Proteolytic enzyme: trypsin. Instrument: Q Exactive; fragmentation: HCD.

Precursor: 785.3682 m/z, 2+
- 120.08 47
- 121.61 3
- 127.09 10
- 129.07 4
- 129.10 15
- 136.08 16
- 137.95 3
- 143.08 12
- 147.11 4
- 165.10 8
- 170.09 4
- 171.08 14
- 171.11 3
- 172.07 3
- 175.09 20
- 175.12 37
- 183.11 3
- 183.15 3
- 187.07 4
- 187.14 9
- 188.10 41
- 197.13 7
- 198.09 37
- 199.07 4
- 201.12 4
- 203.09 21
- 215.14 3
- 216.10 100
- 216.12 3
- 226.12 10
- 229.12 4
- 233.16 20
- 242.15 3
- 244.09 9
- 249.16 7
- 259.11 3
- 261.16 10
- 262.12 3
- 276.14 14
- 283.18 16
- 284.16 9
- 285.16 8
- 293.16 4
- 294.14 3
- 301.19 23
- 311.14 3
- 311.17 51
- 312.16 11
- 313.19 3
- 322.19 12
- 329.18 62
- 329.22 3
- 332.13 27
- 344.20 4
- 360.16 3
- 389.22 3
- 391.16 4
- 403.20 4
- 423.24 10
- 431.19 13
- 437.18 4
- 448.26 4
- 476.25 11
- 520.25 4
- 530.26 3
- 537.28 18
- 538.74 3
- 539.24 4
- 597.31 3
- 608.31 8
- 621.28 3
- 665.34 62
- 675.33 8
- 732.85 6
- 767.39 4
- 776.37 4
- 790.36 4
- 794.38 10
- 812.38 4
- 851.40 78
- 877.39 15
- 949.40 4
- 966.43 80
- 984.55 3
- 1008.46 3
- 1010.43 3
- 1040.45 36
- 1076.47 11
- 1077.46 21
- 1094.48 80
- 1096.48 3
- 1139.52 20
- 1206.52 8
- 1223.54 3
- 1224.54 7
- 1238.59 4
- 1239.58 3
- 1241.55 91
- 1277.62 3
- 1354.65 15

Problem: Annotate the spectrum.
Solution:
- 136.08: imm Y
- 175.09: a2
- 175.12: y1
- 203.09: b2
- 332.13: b3
- 403.20: a4
- 431.19: b4
- 530.26: b5
- 675.33: y5
- 790.36: y6
- 877.39: y7
- 1040.45: y8
- 1139.52: y9
- 1238.59: y10

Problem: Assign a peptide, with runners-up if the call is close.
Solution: AMEVVYSDEELER
ID confidence: 90%

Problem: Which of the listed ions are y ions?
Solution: y1, y5, y6, y7, y8, y9 and y10.